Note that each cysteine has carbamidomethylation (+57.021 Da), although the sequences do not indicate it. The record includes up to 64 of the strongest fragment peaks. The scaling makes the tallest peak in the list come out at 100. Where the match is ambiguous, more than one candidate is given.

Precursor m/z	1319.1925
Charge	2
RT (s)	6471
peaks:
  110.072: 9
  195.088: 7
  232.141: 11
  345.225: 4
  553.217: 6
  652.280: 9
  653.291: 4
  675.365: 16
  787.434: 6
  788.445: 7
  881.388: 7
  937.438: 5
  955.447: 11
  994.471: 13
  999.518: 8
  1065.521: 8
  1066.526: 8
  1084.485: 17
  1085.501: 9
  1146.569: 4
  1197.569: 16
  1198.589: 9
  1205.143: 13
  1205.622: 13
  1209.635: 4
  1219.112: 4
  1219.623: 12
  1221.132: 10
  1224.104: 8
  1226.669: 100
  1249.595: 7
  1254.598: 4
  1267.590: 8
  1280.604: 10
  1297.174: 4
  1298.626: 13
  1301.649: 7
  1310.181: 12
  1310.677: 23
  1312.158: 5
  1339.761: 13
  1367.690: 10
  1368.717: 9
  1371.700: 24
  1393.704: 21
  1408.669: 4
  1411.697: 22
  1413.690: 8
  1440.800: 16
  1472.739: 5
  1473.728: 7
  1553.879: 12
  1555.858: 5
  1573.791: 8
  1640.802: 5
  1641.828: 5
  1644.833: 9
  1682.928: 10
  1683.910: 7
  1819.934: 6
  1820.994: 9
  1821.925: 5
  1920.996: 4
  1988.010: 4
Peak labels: y2 +GR 232.141; y3 +I 345.225; y6 +GCI 675.365; y7 +I 788.445; y11 1226.669; y12 +I 1339.761; y13 +T 1440.800; y14 +L 1553.879; y15 +E 1682.928; y22++ 1205.143; b9 955.447; b10 +E 1084.485; b11 +L 1197.569; b12 +T 1298.626; b13 +I 1411.697; y11-NH3 1209.635; b9-H2O 937.438; b12-H2O 1280.604; b13-H2O 1393.704; parent-H2O++ 1310.181; parent-NH3++ 1310.677; imm. H 110.072
Best hit: LDASTQTTHELTIPNNLIGCIIGR
Certainty: highly likely
Could also be: none close
Molecular formula: C112H189N33O38S; Monoisotopic mass: 2636.3592 Da; Cleavages seen: 10 of 23

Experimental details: Organism(s): Homo sapiens. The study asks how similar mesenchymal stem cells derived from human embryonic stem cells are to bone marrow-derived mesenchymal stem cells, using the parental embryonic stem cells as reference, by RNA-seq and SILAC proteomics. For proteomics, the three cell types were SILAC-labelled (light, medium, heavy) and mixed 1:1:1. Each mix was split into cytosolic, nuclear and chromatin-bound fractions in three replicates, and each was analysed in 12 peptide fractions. The sample: material: cultured cells; method: SILAC triplex (light, medium, heavy), Q Exactive HCD DDA; mixed cell types: embryonic stem cells, embryonic stem cell-derived MSC, bone marrow-derived MSC; extract: nuclear protein fraction; fraction: 4. Fragmentation was done with HCD.